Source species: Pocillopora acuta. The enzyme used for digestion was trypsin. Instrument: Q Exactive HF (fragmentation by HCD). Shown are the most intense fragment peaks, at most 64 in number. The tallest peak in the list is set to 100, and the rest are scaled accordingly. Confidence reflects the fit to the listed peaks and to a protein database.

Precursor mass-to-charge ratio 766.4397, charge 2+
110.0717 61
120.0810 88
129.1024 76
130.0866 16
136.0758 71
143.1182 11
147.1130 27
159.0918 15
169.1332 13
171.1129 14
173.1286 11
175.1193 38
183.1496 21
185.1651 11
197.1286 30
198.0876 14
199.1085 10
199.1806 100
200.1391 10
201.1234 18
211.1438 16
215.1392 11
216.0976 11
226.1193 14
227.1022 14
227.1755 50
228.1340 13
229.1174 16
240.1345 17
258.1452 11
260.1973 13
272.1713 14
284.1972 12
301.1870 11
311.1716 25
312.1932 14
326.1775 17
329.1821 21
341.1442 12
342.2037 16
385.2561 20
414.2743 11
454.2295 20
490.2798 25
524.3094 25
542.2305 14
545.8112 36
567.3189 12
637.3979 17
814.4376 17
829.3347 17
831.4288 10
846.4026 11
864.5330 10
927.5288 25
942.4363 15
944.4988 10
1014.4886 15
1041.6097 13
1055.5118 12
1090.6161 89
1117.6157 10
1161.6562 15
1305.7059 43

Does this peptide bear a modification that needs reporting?
None to report.

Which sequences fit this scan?
LLGSAPENIITYLK [confident]

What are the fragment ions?
m/z 199.1806: a2+
m/z 1090.6161: y9+
m/z 129.1024: y1-H2O+
m/z 136.0758: immonium Y
m/z 227.1755: b2+
m/z 1305.7059: y12+
m/z 545.8112: y9++
m/z 147.1130: y1+
m/z 524.3094: y4+
m/z 329.1821: int(LGSA)
m/z 454.2295: int(PENI)
m/z 240.1345: int(LGS-H2O)
m/z 637.3979: y5+
m/z 130.0866: y1-NH3+
m/z 1161.6562: y10+
m/z 198.0876: int(GSA-H2O)
m/z 260.1973: y2+
m/z 567.3189: int(PENII)
m/z 341.1442: int(PEN)
m/z 284.1972: b3+
m/z 216.0976: int(GSA)
m/z 258.1452: int(LGS)

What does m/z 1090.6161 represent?
m/z 1090.6161 is identified as y9+, representing the last 9 residues (PENIITYLK), charge 1+.